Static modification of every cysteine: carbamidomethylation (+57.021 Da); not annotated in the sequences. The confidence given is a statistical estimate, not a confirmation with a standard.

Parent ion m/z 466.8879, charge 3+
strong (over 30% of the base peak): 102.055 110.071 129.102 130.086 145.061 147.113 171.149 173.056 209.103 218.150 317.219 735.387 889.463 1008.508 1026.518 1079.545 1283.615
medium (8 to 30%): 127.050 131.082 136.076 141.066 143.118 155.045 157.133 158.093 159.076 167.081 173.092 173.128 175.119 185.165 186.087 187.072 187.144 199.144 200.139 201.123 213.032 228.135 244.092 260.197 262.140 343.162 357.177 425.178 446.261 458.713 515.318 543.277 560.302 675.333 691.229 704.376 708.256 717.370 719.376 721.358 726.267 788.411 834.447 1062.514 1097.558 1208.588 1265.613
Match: DGEAHTDLNEVAK
Match probability: 0.99
Error: -0.3 ppm
Matched intensity: 66%
Cleavages seen: 12 of 12
Observed mass: 1397.642 Da
Fragment assignments: y1 147.113, y2 218.150, y3 317.219, y4 446.261, y5 560.302, y7 788.411, y8 889.463, y9 1026.518, y10 1097.558, y12 1283.615, b2 173.056, b7 726.267, y1-H2O 129.102, y1-NH3 130.086, y2-H2O 200.139, y2-NH3 201.123, y5-NH3 543.277, y9-H2O 1008.508, y10-H2O 1079.545, y11-H2O 1208.588, y12-H2O 1265.613, b2-H2O 155.045, b7-H2O 708.256, a2 145.061, int(GE-CO) 159.076, int(GE) 187.072, int(AH) 209.103, int(LN) 228.135, int(NE) 244.092, int(DLN) 343.162, int(LNE) 357.177, int(AHTD) 425.178, immonium E 102.055, immonium H 110.071

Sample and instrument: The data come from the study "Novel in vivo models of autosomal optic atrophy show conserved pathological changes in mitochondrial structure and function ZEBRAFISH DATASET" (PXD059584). Species sampled: Danio rerio. Sample details: material: larval heads. The protease here was trypsin. Spectra were acquired on Q Exactive. Fragments with a clear isotope pattern were recalculated as singly charged ions.